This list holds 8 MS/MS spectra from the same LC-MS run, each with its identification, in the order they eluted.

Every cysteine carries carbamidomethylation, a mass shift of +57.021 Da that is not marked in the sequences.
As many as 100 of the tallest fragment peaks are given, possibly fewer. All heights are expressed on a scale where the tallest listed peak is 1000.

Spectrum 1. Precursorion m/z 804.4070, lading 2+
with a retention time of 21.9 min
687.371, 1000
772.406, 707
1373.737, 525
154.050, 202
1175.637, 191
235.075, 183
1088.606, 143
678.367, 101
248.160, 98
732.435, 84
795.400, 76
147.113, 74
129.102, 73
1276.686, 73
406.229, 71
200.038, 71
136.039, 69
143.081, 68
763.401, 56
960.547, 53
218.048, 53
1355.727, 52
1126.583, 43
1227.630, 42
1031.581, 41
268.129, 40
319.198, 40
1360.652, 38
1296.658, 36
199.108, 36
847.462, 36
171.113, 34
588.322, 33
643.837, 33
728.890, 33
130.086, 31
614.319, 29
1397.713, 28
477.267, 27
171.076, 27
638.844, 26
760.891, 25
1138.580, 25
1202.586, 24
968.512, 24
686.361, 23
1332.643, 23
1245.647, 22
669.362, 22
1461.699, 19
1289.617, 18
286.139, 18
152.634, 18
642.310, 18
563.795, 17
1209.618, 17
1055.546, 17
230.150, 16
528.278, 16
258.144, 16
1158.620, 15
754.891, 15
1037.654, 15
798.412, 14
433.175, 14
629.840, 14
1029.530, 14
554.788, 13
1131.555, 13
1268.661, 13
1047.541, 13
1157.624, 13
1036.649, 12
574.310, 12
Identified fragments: 129.10 is y1-18 | 130.09 is y1-17 | 147.11 is y1 | 171.08 is b2-64 | 171.11 is internal VA | 199.11 is internal PT | 230.15 is y2-18 | 235.08 is b2 | 248.16 is y2 | 258.14 is internal VAS | 268.13 is b3-64 | 286.14 is internal PTS | 319.20 is y3 | 406.23 is y4 | 433.18 is b4 | 477.27 is y5 | 588.32 is y12^2+ | 629.84 is y13-18^2+ | 638.84 is y13^2+ | 678.37 is y14-18^2+ | 687.37 is y14^2+ | 728.89 is y15-64^2+ | 732.44 is y7 | 760.89 is y15^2+ | 772.41 is precursor-64^2+ | 795.40 is precursor-18^2+ | 847.46 is y8 | 960.55 is y9 | 1031.58 is y10 | 1088.61 is y11 | 1131.56 is b11 | 1138.58 is b12-64 | 1157.62 is y12-18 | 1158.62 is y12-17 | 1175.64 is y12 | 1202.59 is b12 | 1276.69 is y13 | 1289.62 is b13 | 1296.66 is b14-64 | 1355.73 is y14-18 | 1360.65 is b14 | 1373.74 is y14 | 1461.70 is b15
Leading candidate: SM(ox)PTSGALDRVASATK (99%)
Molecular formula: C65H114N20O25S
Precursor mass error: +0.6 ppm
Cleavages seen: 14 of 15
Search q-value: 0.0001
Observed mass: 1606.799 Da

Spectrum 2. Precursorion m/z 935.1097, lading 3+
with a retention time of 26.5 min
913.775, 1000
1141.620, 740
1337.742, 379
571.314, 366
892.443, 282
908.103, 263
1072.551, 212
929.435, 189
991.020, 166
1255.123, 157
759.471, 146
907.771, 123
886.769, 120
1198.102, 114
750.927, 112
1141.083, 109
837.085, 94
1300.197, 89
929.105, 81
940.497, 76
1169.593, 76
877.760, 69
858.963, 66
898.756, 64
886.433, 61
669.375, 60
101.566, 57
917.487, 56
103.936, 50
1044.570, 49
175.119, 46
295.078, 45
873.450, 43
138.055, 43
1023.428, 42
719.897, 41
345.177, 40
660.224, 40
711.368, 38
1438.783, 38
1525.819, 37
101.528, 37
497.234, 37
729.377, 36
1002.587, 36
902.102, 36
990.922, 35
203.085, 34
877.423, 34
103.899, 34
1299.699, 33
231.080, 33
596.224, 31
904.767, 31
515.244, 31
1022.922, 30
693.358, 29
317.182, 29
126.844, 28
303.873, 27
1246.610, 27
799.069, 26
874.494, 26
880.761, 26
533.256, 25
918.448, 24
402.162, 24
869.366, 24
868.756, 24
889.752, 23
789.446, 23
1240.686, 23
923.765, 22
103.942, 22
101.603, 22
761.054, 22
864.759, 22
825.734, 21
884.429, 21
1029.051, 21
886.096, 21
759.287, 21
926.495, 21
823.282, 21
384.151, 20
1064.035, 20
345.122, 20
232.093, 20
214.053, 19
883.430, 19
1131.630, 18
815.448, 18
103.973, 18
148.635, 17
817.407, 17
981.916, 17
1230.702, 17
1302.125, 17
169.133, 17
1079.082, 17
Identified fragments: 175.12 is y1 | 231.08 is b2-64 | 295.08 is b2 | 345.12 is b3-64 | 596.22 is b6-64 | 660.22 is b6 | 750.93 is y13^2+ | 759.29 is b7-64 | 759.47 is y7 | 799.07 is y21^3+ | 815.45 is y14^2+ | 823.28 is b7 | 837.09 is y22^3+ | 858.96 is y15^2+ | 874.49 is y8 | 886.10 is y23^3+ | 886.43 is y23^3+ isotope | 886.77 is y23^3+ 2nd isotope | 913.78 is precursor-64^3+ | 929.11 is precursor-18^3+ | 929.44 is precursor-17^3+ | 940.50 is y16^2+ | 991.02 is y17^2+ | 1002.59 is y9 | 1022.92 is b17^2+ | 1023.43 is b17^2+ isotope | 1064.04 is y18-17^2+ | 1072.55 is y18^2+ | 1131.63 is y10 | 1141.08 is y19^2+ | 1169.59 is y20^2+ | 1198.10 is y21^2+ | 1230.70 is y11 | 1246.61 is y22-17^2+ | 1255.12 is y22^2+
Leading candidate: M(ox)M(ox)NGGHYTYSENRVEKDGLILTSR (99%)
Molecular formula: C117H187N35O41S2
Precursor mass error: +0.3 ppm
Cleavages seen: 17 of 23
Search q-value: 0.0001
Observed mass: 2802.307 Da

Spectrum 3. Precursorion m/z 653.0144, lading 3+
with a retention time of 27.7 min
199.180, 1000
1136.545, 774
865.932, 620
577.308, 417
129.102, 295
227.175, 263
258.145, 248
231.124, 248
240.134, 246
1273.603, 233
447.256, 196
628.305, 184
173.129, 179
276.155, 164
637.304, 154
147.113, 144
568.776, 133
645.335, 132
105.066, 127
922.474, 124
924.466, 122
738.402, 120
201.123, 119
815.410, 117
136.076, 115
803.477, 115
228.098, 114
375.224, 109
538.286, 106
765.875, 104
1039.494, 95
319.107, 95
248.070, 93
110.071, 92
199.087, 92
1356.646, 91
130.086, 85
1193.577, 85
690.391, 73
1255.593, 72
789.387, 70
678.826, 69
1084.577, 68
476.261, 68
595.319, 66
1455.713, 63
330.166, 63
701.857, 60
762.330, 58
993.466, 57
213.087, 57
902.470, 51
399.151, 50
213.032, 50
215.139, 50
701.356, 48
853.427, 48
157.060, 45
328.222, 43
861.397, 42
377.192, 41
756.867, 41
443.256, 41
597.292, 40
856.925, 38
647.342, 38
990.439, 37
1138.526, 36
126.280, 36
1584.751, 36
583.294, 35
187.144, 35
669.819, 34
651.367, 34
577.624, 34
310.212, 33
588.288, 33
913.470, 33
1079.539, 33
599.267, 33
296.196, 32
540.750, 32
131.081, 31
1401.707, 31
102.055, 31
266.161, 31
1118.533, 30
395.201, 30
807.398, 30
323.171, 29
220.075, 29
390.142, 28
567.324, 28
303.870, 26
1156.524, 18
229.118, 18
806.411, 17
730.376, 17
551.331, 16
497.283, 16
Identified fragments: 102.06 is imm E | 110.07 is imm H | 129.10 is y1-18 | 130.09 is y1-17 | 136.08 is imm Y | 147.11 is y1 | 173.13 is internal TV-28 | 187.14 is internal IT-28 | 199.18 is a2 | 201.12 is internal TV | 213.09 is internal PD | 215.14 is internal IT | 227.18 is b2 | 229.12 is internal VE | 258.15 is y2-18 | 266.16 is internal KH | 276.16 is y2 | 310.21 is b3-18 | 328.22 is b3 | 330.17 is internal TVE | 375.22 is y3 | 377.19 is internal EKH-18 | 395.20 is internal EKH | 399.15 is internal PDAD | 538.29 is y4 | 568.78 is y10^2+ | 577.62 is y15^3+ | 599.27 is internal PDADSL | 628.31 is y11-18^2+ | 637.30 is y11^2+ | 647.34 is precursor-17^3+ | 651.37 is y5 | 701.36 is y12^2+ | 701.86 is b13-17^2+ | 738.40 is y6 | 756.87 is y13-18^2+ | 765.88 is y13^2+ | 803.48 is b7-18 | 806.41 is y14-18^2+ | 815.41 is y14^2+ | 853.43 is y7 | 856.93 is y15-18^2+ | 865.93 is y15^2+ | 913.47 is y16-18^2+ | 922.47 is y16^2+ | 924.47 is y8 | 1039.49 is y9 | 1118.53 is y10-18 | 1136.55 is y10 | 1255.59 is y11-18 | 1273.60 is y11 | 1401.71 is y12
Leading candidate: IITVEKHPDADSLYVEK (99%)
Molecular formula: C88H141N21O29
Precursor mass error: +0.5 ppm
Cleavages seen: 16 of 16
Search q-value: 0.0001
Observed mass: 1956.021 Da

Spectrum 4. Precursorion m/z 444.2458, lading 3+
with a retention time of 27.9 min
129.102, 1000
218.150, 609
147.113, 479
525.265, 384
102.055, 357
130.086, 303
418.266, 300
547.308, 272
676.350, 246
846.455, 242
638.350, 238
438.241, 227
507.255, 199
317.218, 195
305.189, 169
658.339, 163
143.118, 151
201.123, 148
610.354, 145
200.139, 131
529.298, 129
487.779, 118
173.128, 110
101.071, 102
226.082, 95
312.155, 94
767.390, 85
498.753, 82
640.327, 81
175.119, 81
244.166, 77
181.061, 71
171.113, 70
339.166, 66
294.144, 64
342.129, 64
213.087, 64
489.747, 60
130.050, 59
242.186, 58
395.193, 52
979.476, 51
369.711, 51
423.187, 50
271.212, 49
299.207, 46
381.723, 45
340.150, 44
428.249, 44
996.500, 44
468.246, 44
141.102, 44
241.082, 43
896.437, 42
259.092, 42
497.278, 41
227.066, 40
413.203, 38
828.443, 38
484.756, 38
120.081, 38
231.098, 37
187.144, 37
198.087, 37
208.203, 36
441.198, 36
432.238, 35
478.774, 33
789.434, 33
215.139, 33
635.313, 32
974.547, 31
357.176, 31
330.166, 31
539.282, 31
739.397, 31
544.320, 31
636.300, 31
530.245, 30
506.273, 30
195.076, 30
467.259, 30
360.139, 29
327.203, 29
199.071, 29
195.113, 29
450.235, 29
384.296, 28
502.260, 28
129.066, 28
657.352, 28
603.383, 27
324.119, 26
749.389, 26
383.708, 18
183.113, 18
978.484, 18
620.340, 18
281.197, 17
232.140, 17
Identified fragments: 101.07 is a1 | 102.06 is imm E | 129.10 is y1-18 | 130.09 is y1-17 | 143.12 is internal GL-28 | 147.11 is y1 | 171.11 is internal GL | 200.14 is y2-18 | 201.12 is y2-17 | 213.09 is internal ET-18 | 218.15 is y2 | 226.08 is b2-18 | 227.07 is b2-17 | 231.10 is internal ET | 241.08 is internal EE-18 | 242.19 is internal LK | 259.09 is internal EE | 299.21 is y3-18 | 317.22 is y3 | 330.17 is y6-17^2+ | 339.17 is b3-18 | 340.15 is b3-17 | 342.13 is internal EET-18 | 357.18 is b3 | 360.14 is internal EET | 383.71 is b7-18^2+ | 418.27 is y4 | 428.25 is internal KGLE | 438.24 is precursor-18^3+ | 467.26 is b4-18 | 468.25 is b4-17 | 478.77 is y9-18^2+ | 487.78 is y9^2+ | 498.75 is b9-18^2+ | 525.27 is b5-17 | 529.30 is y5-18 | 544.32 is y10^2+ | 547.31 is y5 | 638.35 is b6-17 | 658.34 is y6-18 | 676.35 is y6 | 767.39 is b7-17 | 789.43 is y7 | 828.44 is y8-18 | 846.46 is y8 | 896.44 is b8-17 | 974.55 is y9 | 996.50 is b9-18
Leading candidate: QDLKGLEETVAK (99%)
Molecular formula: C57H99N15O21
Precursor mass error: +1.2 ppm
Cleavages seen: 10 of 11
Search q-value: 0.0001
Observed mass: 1329.716 Da

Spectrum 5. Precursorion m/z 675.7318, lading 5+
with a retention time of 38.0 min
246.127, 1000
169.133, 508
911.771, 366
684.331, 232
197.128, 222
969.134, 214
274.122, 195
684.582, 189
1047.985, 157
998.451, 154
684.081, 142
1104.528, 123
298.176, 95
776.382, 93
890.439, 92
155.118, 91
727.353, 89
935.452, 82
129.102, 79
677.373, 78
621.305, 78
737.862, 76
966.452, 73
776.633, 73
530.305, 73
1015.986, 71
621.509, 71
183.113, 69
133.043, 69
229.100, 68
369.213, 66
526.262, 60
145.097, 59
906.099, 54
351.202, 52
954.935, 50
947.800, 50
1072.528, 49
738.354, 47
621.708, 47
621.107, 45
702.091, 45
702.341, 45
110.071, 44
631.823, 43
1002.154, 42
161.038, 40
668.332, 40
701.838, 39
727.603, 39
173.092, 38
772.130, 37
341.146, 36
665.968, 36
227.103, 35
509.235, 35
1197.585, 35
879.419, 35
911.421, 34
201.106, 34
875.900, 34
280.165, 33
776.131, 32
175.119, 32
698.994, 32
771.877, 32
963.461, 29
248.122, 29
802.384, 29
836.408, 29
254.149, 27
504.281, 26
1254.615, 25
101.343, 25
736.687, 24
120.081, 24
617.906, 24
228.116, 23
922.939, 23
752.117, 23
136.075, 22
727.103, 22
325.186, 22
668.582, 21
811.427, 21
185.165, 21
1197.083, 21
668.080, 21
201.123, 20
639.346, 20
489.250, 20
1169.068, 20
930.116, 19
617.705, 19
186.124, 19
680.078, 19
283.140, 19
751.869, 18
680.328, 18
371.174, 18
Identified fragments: 110.07 is imm H | 120.08 is imm F | 133.04 is a1 | 136.08 is imm Y | 145.10 is internal TA-28 | 169.13 is internal PV-28 | 173.09 is internal TA | 175.12 is y1 | 183.11 is internal VT-18 | 186.12 is internal GK | 197.13 is internal PV | 201.12 is internal VT | 227.10 is internal PE | 246.13 is a2 | 274.12 is b2 | 280.17 is internal PVT-18 | 298.18 is internal PVT | 341.15 is internal PEN | 369.21 is internal PVTA | 371.17 is b3 | 489.25 is y8^2+ | 526.26 is internal PENGK | 530.31 is y5 | 621.11 is y28^5+ | 621.31 is y28^5+ isotope | 621.51 is y28^5+ 2nd isotope | 621.71 is y28^5+ 3rd isotope | 631.82 is y10^2+ | 639.35 is internal PENGKI | 665.97 is y17^3+ | 677.37 is y6 | 680.33 is y11-18^2+ | 698.99 is y18^3+ | 736.69 is y19^3+ | 737.86 is y12^2+ | 802.38 is y13^2+ | 836.41 is y22^3+ | 875.90 is y14^2+ | 879.42 is y23^3+ | 911.42 is y15^2+ | 911.77 is y24^3+ | 922.94 is y16-64^2+ | 935.45 is y25^3+ | 954.94 is y16^2+ | 966.45 is y17-64^2+ | 969.13 is y26^3+ | 998.45 is y17^2+ | 1002.15 is y27^3+ | 1015.99 is y18-64^2+ | 1047.99 is y18^2+ | 1072.53 is y19-64^2+ | 1104.53 is y19^2+ | 1197.08 is y21^2+ | 1197.59 is y21^2+ isotope
Leading candidate: CLPVTAPENGKIVSSAM(ox)EPDREYHFGQAVR (99%)
Molecular formula: C145H228N42O47S2
Precursor mass error: +1.3 ppm
Cleavages seen: 21 of 29
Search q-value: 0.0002
Observed mass: 3373.623 Da

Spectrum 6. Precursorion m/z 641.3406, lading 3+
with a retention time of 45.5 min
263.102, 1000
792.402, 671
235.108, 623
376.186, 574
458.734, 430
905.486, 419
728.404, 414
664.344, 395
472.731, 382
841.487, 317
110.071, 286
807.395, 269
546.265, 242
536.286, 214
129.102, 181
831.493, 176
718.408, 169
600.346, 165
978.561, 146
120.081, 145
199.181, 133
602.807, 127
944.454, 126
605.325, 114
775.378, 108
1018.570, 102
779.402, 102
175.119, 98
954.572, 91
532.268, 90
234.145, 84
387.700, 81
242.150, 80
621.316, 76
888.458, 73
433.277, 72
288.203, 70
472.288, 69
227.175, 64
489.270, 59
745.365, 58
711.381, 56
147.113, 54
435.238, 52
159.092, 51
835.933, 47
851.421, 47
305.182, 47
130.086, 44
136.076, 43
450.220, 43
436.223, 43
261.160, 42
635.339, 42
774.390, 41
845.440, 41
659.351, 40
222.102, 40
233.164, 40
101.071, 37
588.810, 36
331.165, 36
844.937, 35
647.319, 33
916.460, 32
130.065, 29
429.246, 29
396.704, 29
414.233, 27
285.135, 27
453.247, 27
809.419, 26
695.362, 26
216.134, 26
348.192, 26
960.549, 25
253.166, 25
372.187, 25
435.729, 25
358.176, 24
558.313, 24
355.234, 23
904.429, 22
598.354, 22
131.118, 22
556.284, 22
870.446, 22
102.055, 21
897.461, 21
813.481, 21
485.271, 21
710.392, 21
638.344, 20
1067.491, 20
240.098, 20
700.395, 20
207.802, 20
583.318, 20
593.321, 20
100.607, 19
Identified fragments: 110.07 is imm H | 120.08 is imm F | 129.10 is y1-18 | 130.09 is y1-17 | 136.08 is imm Y | 147.11 is y1 | 159.09 is imm W | 216.13 is y2-18 | 234.15 is y2 | 253.17 is b2-17 | 305.18 is y3 | 372.19 is internal GDKA | 414.23 is internal LGDK | 433.28 is y4 | 472.73 is b7^2+ | 546.27 is b8^2+ | 558.31 is y10^2+ | 593.32 is a5 | 602.81 is b9^2+ | 605.33 is y6 | 621.32 is b5 | 635.34 is precursor-18^3+ | 659.35 is b10^2+ | 700.40 is y7-18 | 718.41 is y7 | 779.40 is a6 | 807.40 is b6 | 809.42 is b13^2+ | 813.48 is y8-18 | 831.49 is y8 | 835.93 is b14-18^2+ | 844.94 is b14^2+ | 845.44 is b14^2+ isotope | 888.46 is b15^2+ | 916.46 is a7 | 944.45 is b7 | 960.55 is y9-18 | 978.56 is y9
Leading candidate: LRYGMWHFLLGDKASK (99%)
Molecular formula: C90H136N24O21S
Precursor mass error: -1.7 ppm
Cleavages seen: 10 of 15
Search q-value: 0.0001
Observed mass: 1921.000 Da
Another precursor seems to contribute: DFLLQQTM(ox)LR, 2+, precursor 640.84. Ions: 175.12 is y1 | 263.10 is b2 | 288.20 is y2 | 376.19 is b3 | 435.24 is y3 | 489.27 is b4 | 536.29 is y4 | 664.34 is y5 | 792.40 is y6 | 905.49 is y7 | 1018.57 is y8

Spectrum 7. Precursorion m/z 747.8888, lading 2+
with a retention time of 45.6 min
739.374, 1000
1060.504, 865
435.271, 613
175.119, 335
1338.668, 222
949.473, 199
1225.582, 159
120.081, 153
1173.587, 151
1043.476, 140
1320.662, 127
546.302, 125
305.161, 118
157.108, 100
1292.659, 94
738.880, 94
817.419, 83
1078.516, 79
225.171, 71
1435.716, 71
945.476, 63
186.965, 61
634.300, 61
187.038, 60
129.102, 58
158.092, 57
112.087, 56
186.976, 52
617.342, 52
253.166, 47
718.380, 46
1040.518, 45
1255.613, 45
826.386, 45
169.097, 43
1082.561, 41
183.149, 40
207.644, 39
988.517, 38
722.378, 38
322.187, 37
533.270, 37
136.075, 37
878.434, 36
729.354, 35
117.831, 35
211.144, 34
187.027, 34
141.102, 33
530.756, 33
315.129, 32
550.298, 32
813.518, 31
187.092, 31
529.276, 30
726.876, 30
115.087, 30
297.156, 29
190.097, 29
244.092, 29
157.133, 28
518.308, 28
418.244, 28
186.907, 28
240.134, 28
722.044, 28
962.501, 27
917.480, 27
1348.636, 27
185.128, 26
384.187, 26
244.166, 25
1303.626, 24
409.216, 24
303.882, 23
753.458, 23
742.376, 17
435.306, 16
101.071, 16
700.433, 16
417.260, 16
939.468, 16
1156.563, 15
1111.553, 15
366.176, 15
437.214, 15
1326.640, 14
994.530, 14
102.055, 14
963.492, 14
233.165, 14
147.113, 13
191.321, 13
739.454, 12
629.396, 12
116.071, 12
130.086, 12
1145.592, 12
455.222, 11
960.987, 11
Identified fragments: 101.07 is imm Q | 102.06 is imm E | 112.09 is imm R-17 | 120.08 is imm F | 157.11 is y1-18 | 158.09 is y1-17 | 175.12 is y1 | 244.09 is internal QD | 253.17 is b2-17 | 305.16 is y2-17 | 315.13 is internal AQD | 322.19 is y2 | 409.22 is b7^2+ | 417.26 is b3 | 418.24 is y3-17 | 435.27 is y3 | 518.31 is a4 | 529.28 is b4-17 | 530.76 is b9^2+ | 533.27 is y4-17 | 546.30 is b4 | 550.30 is y4 | 617.34 is b5 | 729.35 is b6-17 | 738.88 is precursor-18^2+ | 739.37 is precursor-17^2+ | 817.42 is b7 | 878.43 is y7 | 917.48 is a8 | 945.48 is b8 | 949.47 is y8 | 1043.48 is b9-17 | 1060.50 is b9 | 1078.52 is y9 | 1145.59 is a10 | 1156.56 is b10-17 | 1173.59 is b10 | 1225.58 is y10 | 1292.66 is a11 | 1303.63 is b11-17 | 1320.66 is b11 | 1338.67 is y11
Leading candidate: RLFEAEAQDLFR (99%)
Molecular formula: C67H103N19O20
Precursor mass error: +0.2 ppm
Cleavages seen: 10 of 11
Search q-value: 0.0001
Observed mass: 1493.763 Da

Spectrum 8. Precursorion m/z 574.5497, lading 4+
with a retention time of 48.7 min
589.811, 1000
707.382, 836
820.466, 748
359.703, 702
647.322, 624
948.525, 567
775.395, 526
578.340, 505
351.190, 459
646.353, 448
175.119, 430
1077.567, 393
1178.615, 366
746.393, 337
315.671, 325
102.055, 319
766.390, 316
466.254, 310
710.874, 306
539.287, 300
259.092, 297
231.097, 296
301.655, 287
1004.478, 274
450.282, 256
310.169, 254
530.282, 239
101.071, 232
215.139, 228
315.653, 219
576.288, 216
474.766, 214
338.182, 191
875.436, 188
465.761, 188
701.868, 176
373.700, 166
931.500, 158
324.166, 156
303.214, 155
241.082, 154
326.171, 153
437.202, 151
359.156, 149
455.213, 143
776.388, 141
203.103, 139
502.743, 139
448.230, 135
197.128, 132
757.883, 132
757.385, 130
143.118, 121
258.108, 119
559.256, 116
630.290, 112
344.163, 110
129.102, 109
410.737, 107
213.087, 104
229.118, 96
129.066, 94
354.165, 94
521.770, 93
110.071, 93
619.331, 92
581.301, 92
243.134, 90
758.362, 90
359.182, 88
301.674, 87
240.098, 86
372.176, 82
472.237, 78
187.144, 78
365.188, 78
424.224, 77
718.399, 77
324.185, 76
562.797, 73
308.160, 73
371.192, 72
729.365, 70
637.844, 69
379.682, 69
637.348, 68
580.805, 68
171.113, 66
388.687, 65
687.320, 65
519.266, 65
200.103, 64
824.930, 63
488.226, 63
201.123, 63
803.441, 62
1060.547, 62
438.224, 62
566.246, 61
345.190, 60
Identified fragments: 101.07 is imm Q | 102.06 is imm E | 110.07 is imm H | 143.12 is internal AV-28 | 171.11 is internal AV | 175.12 is y1 | 187.14 is internal LT-28 | 197.13 is internal LT-18 | 200.10 is internal AQ | 201.12 is internal VE-28 | 203.10 is internal TE-28 | 213.09 is internal TE-18 | 215.14 is internal LT | 229.12 is internal VE | 231.10 is internal TE | 240.10 is internal EQ-18 | 241.08 is internal EE-18 | 243.13 is internal EL | 258.11 is internal EQ | 259.09 is internal EE | 303.21 is y2 | 315.65 is b6-17^2+ | 324.17 is b6^2+ | 345.19 is y5-18^2+ | 354.17 is internal EEL-18 | 359.16 is internal TEQ | 359.18 is b3-18 | 365.19 is b7-17^2+ | 371.19 is internal EQL | 372.18 is internal EEL | 373.70 is b7^2+ | 410.74 is y6^2+ | 438.22 is b8^2+ | 448.23 is b4 | 450.28 is y3 | 465.76 is y7-18^2+ | 466.25 is y7-17^2+ | 472.24 is internal LTEQ | 474.77 is y7^2+ | 502.74 is b9^2+ | 530.28 is y8-18^2+ | 539.29 is y8^2+ | 559.26 is b5-17 | 576.29 is b5 | 578.34 is y4 | 580.81 is y9-18^2+ | 581.30 is y9-17^2+ | 589.81 is y9^2+ | 619.33 is a6 | 637.35 is y10-18^2+ | 637.84 is y10-17^2+ | 646.35 is y10^2+ | 647.32 is b6 | 701.87 is y11-18^2+ | 707.38 is y5 | 710.87 is y11^2+ | 718.40 is a7 | 729.37 is b7-17 | 746.39 is b7 | 766.39 is y12-18^2+ | 775.40 is y12^2+ | 803.44 is y6-17 | 820.47 is y6 | 824.93 is y13^2+ | 875.44 is b8 | 931.50 is y7-17 | 948.53 is y7 | 1004.48 is b9 | 1060.55 is y8-17 | 1077.57 is y8 | 1178.62 is y9
Leading candidate: (pyro)-QKHAQAVEELTEQLEQFKR (99%)
Molecular formula: C100H159N29O33
Precursor mass error: +1.8 ppm
Cleavages seen: 15 of 18
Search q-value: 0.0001
Observed mass: 2294.170 Da

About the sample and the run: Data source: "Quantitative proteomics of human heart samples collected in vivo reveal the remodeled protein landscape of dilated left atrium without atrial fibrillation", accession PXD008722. Sample origin: Homo sapiens. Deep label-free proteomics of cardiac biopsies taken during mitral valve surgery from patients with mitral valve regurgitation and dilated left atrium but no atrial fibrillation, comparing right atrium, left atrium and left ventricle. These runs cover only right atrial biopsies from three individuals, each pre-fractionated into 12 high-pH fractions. Conditions of this sample: material: right atrium biopsy; clinical group: mitral valve regurgitation; fraction: 8. Proteins were digested with trypsin. Spectra were acquired by HCD fragmentation; the instrument was Q Exactive.